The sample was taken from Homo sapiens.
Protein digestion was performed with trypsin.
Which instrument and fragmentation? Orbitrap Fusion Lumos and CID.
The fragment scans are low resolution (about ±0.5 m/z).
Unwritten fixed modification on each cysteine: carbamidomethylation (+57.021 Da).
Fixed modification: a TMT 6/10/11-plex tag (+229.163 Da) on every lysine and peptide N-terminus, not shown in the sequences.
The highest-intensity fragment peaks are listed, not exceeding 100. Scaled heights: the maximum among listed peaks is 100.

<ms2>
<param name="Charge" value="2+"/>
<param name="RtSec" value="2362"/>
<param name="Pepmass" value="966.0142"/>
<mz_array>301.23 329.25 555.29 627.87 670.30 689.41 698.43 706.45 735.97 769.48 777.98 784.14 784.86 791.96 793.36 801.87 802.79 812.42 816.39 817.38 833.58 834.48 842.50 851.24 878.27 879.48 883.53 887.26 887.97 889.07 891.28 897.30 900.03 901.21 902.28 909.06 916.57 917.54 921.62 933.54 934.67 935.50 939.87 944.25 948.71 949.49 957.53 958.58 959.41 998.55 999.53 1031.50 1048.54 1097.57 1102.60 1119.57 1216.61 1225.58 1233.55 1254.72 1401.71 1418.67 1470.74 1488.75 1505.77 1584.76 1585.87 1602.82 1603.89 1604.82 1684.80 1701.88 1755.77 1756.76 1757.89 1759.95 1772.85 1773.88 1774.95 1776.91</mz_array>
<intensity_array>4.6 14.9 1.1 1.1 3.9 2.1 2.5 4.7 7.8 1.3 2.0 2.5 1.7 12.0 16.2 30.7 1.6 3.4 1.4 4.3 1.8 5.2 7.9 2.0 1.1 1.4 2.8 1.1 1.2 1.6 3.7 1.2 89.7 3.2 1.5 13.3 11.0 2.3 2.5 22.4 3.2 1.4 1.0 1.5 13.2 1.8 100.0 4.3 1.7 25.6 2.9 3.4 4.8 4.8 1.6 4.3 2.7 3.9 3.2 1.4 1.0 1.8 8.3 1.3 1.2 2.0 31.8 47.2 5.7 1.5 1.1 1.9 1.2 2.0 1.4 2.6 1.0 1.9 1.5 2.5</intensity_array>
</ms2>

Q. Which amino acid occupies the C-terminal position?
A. Asparagine [N].

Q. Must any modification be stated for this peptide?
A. No, none to report.

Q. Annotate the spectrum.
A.
ion	m/z
y4	706.45
y5	834.48
y6	933.54
y7	1048.54
y8	1119.57
y9	1233.55
y13	1602.82
y13 2+	801.87
b1	329.25
b5	698.43
b6	812.42
b7	883.53
b8	998.55
b9	1097.57
b10	1225.58
b11 2+	791.96
b12 2+	842.50
b13 2+	900.03
y4-NH3	689.41
y5-NH3	817.38
y6-NH3	916.57
y7-NH3	1031.50
y9-NH3	1216.61
y13-H2O	1584.76
y13-NH3	1585.87
a1	301.23
a5	670.30
y13-H2O 2+ or y13-NH3 2+	793.36
y6-NH3 iso1	917.54
y6 iso1	934.67
b8 iso1	999.53
y13 iso1	1603.89

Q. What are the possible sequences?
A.
1. VPSGQNADVQKTDN, 0.99

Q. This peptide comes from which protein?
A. N-alpha-acetyltransferase 50 (NAA50, Q9GZZ1), residues 156 to 169.

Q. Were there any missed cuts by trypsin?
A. 1, on the C-terminal side of K11.

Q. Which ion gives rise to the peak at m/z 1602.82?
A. The ion y13 gives the peak at m/z 1602.82; it corresponds to the last 13 residues (PSGQNADVQKTDN), charge 1+.

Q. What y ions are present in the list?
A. y4, y5, y6, y7, y8, y9 and y13.